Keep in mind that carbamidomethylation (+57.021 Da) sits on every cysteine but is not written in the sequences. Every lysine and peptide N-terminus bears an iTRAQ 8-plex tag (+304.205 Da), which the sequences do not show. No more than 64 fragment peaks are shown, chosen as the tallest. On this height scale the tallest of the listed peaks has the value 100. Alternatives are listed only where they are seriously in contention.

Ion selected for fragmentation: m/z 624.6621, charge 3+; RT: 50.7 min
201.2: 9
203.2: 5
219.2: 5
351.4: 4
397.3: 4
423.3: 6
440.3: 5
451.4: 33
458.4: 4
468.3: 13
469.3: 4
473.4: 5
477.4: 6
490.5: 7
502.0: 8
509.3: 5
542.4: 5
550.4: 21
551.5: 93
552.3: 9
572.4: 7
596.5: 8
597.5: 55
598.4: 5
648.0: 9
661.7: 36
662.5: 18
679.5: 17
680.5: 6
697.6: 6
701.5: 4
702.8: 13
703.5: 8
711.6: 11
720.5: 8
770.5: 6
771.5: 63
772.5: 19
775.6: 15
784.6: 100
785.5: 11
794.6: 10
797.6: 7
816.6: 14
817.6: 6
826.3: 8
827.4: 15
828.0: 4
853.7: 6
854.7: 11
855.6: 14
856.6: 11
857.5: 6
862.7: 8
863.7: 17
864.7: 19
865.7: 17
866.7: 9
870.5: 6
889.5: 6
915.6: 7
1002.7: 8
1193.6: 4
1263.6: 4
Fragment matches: [(440.3, "a1"), (451.4, "y1"), (458.4, "y5²⁺"), (468.3, "b1"), (469.3, "b1 13C"), (502.0, "y6²⁺"), (542.4, "y7-H2O²⁺"), (550.4, "y2"), (551.5, "y7²⁺"), (597.5, "b8²⁺"), (661.7, "b9²⁺"), (679.5, "y3"), (680.5, "y3 13C"), (711.6, "b10²⁺"), (771.5, "b4"), (772.5, "b4 13C"), (816.6, "y4"), (817.6, "y4 13C"), (870.5, "b5"), (915.6, "y5"), (1002.7, "y6"), (1193.6, "b8")]
Interpretation: YSTDVSVDEVK with a sodium ion in place of a proton (+21.982 Da) (unlocalised) [fairly confident]
From protein: Glutamate dehydrogenase 1, mitochondrial (Glud1, P10860); Precursor neutral mass: 1870.964 Da

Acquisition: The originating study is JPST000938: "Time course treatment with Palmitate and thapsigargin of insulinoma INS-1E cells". Derived from Rattus rattus. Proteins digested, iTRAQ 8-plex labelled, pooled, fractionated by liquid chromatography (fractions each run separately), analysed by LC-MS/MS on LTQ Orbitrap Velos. Proteins were cut into peptides with trypsin. Mass spectrometer: LTQ Orbitrap Velos. Fragmentation method: CID. Fragment tolerance: 0.5 m/z.